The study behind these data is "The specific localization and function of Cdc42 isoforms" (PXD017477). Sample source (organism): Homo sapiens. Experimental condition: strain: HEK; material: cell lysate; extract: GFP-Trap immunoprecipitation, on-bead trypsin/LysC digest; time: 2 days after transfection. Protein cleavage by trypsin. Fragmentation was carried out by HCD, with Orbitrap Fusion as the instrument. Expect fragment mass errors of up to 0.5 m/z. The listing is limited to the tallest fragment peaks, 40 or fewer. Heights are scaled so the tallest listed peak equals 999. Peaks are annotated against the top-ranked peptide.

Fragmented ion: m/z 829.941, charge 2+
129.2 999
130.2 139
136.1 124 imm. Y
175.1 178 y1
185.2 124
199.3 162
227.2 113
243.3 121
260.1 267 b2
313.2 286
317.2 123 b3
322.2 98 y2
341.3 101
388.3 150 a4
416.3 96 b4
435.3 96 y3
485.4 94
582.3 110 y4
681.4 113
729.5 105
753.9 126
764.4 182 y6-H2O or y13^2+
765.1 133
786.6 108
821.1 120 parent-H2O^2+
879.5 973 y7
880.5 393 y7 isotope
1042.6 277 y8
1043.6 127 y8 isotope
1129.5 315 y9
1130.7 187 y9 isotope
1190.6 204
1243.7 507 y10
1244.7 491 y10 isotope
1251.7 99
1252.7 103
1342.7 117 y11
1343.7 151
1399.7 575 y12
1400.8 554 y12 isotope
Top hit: MKGVNSYPSLFIFR
Probability: 0.99
Lower-ranked matches: -
PTMs: none; Elemental formula: C78H119N19O19S; Calculated monoisotopic mass: 1657.8650 Da; Share of listed intensity explained: 65%; Backbone bonds with an ion: 10 of 13; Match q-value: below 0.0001; Observed mass: 1657.867 Da; Order not shown by the fragments: M1-K2, P8-L10